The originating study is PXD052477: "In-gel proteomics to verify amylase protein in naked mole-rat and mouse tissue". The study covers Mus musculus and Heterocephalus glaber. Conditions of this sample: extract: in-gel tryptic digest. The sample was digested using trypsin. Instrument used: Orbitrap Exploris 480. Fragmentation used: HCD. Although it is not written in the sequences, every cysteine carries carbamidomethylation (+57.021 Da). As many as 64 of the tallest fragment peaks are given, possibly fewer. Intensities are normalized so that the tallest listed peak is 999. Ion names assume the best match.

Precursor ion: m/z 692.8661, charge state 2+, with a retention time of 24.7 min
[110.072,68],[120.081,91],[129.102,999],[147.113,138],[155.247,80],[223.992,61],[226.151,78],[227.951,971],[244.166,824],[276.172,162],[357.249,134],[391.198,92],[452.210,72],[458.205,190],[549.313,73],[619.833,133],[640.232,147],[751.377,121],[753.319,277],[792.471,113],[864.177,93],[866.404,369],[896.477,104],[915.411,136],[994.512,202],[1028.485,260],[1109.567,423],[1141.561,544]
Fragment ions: 147.11 (y1+ +K), 244.17 (y2+ +P), 357.25 (y3+ +L), 792.47 (y7+), 994.51 (y9+ +SD), 1109.57 (y10+ +D), 276.17 (b2+ +FK), 391.20 (b3+ +D), 915.41 (b8+), 458.21 (b8++), 1028.49 (b9+ +L), 1141.56 (b10+ +L), 129.10 (y1-H2O+), 110.07 (imm H), 120.08 (imm F)
Sequence: FKDSDGQHLLPK (confidence 99%)
Mods: none
Chemical formula: C62H97N17O19
Calculated mass: 1383.7147 Da
Precursor mass error: +2.2 ppm
Intensity explained: 63%
Backbone bonds with an ion: 7 of 11
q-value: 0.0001
Observed mass: 1383.718 Da